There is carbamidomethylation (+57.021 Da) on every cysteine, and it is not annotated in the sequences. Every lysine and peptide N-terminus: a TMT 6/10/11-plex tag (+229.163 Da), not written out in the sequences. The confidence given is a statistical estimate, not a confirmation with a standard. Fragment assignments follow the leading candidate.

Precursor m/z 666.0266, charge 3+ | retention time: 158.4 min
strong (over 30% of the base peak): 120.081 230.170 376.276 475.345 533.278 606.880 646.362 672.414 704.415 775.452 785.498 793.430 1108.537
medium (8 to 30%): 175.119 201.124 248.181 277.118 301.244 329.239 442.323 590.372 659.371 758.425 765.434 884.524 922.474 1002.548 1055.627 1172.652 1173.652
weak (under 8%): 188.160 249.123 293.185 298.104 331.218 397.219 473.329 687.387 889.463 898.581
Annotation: 376.28 = y1 | 475.35 = y2 | 590.37 = y3 | 704.42 = y4 | 775.45 = y5 | 331.22 = b1 | 533.28 = b3 | 646.36 = b4 | 793.43 = b5 | 922.47 = b6 | 1108.54 = b8 | 687.39 = y4-NH3 | 758.43 = y5-NH3 | 765.43 = a5 | 249.12 = int(FE-CO) | 277.12 = int(FE) | 120.08 = imm(F) | 230.17 = whole tag
Peptide: TSDIFEADIANDVK (confidence 99%)
Modifications: only the fixed ones
Calculated mass: 1995.0566 Da
Explained intensity: 68%
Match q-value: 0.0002
Source protein: Unconventional prefoldin RPB5 interactor 1 (URI1, O94763)
Residues: 187-200
Species: Homo sapiens
Precursor neutral mass: 1995.058 Da

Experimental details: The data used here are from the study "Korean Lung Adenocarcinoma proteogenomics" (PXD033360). Sample from Homo sapiens. The sample: material: lung tissue; clinical group: never-smoker lung adenocarcinoma without EGFR or ALK alteration; extract: tryptic peptides, high-pH reversed-phase fraction, global proteome; fraction: 1. Proteins were subjected to digestion with trypsin. The measurements used Q Exactive as the mass spectrometer and HCD for fragmentation.